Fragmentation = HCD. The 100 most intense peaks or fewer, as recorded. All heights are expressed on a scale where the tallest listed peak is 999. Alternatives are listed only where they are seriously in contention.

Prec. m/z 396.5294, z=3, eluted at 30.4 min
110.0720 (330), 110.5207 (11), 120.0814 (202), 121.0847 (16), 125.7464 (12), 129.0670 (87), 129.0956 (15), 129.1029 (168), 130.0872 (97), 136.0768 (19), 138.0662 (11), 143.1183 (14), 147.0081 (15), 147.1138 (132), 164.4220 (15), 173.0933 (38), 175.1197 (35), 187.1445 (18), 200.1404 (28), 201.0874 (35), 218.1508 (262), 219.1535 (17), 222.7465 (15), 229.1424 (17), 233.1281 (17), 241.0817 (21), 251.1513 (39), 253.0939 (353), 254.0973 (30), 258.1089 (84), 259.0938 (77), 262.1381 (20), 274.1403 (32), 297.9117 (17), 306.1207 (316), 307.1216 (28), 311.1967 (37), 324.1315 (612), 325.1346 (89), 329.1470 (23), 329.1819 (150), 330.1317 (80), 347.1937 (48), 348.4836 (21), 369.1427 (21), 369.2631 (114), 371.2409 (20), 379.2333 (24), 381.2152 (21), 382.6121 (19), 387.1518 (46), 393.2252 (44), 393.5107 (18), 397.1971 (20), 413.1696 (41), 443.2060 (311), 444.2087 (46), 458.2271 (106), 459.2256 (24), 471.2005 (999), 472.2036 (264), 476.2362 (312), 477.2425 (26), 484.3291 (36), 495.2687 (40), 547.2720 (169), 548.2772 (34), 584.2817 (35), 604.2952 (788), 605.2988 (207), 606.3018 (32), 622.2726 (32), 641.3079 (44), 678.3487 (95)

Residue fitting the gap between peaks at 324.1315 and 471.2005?
The peaks are 147.0690 apart, matching phenylalanine (F) with residue mass 147.0684.

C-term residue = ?
K = lysine.

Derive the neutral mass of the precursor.
Take the m/z, subtract 1.00728, multiply what remains by 3, and you get 1186.566 Da.

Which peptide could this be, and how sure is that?
1. HDAFLGAEEAK, probability 99%

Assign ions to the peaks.
110.0720 (imm. H) | 120.0814 (imm. F) | 121.0847 (imm. F 13C) | 129.0670 (int GA) | 129.1029 (y1-H2O) | 130.0872 (y1-NH3) | 147.1138 (y1) | 173.0933 (int AE-CO) | 200.1404 (y2-H2O) | 201.0874 (int AE) | 218.1508 (y2) | 219.1535 (y2 13C) | 241.0817 (int EE-H2O) | 253.0939 (b2) | 254.0973 (b2 13C) | 258.1089 (int GAE) | 259.0938 (int EE) | 274.1403 (y5^2) | 306.1207 (b3-H2O) | 307.1216 (b3-H2O 13C) | 324.1315 (b3) | 325.1346 (b3 13C) | 329.1819 (y3-H2O) | 330.1317 (int AEE) | 347.1937 (y3) | 387.1518 (int GAEE) | 443.2060 (a4) | 444.2087 (a4 13C) | 458.2271 (y4-H2O) | 471.2005 (b4) | 472.2036 (b4 13C) | 476.2362 (y4) | 477.2425 (y4 13C) | 547.2720 (y5) | 548.2772 (y5 13C) | 584.2817 (b5) | 604.2952 (y6) | 605.2988 (y6 13C) | 606.3018 (y6 13C2) | 641.3079 (b6)

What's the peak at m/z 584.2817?
The peak at m/z 584.2817 comes from b5, that is, the first 5 residues (HDAFL), charge 1+.